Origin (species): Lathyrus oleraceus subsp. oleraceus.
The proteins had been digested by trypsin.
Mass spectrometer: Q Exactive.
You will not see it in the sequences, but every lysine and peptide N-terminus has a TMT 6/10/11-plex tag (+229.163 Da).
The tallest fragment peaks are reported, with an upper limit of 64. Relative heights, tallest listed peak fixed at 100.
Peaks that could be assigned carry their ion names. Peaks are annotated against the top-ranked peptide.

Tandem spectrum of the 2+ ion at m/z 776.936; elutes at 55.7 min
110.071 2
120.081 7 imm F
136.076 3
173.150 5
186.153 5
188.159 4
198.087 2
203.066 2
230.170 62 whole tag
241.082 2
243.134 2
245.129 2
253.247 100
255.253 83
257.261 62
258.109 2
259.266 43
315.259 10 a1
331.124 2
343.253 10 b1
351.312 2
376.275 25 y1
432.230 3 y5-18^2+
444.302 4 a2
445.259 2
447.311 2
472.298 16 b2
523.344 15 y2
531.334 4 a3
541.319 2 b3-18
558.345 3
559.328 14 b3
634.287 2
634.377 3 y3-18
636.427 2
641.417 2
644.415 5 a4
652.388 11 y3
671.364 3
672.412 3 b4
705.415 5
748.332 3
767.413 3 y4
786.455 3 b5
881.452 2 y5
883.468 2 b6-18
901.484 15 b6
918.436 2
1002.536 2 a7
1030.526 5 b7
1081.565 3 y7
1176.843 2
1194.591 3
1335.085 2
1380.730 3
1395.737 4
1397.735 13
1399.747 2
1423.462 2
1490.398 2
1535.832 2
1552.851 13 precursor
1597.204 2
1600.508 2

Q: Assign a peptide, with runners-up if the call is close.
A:
1. LESINDEFK (prob. 0.99)

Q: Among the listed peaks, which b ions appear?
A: b1, b2, b3, b4, b5, b6 and b7.

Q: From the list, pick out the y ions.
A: y1, y2, y3, y4, y5 and y7.

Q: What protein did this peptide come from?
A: Succinate dehydrogenase [ubiquinone] iron-sulfur subunit, mitochondrial (KIW84_035142, A0A9D4Y0G3, Pisum sativum), residues 237 to 245.

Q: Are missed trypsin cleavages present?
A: Missed cleavages: none.